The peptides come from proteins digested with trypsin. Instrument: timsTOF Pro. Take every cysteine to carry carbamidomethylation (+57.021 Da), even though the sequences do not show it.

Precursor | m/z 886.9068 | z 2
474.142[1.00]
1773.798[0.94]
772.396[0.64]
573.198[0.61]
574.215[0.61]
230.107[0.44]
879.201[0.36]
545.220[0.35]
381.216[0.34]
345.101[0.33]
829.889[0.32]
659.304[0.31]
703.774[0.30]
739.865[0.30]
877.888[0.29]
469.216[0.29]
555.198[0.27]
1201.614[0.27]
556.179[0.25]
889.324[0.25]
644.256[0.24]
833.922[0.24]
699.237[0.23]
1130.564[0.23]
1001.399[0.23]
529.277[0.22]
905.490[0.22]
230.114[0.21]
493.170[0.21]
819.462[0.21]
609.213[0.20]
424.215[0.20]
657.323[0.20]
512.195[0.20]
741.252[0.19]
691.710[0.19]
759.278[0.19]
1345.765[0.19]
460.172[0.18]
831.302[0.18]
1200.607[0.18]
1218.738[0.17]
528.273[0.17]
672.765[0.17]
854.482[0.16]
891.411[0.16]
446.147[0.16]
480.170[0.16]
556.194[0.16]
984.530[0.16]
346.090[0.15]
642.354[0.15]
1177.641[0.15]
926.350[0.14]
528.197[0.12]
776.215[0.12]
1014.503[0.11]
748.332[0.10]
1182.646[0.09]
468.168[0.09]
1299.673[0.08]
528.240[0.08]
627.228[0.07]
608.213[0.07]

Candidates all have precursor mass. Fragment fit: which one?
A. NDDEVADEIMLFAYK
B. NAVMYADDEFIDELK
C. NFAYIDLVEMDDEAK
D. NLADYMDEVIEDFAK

(A)

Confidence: secure
Fragment assignments: b3 (345.101), y3 (381.216), b4 (474.142), y4 (528.273), b5-H2O (555.198), b5-NH3 (556.194), b6-NH3 (627.228), b6 (644.256), b7 (759.278), y6 (772.396), y14++ (829.889), precursor-H2O++ (877.888), b9 (1001.399), y10 (1200.607), y11 (1299.673)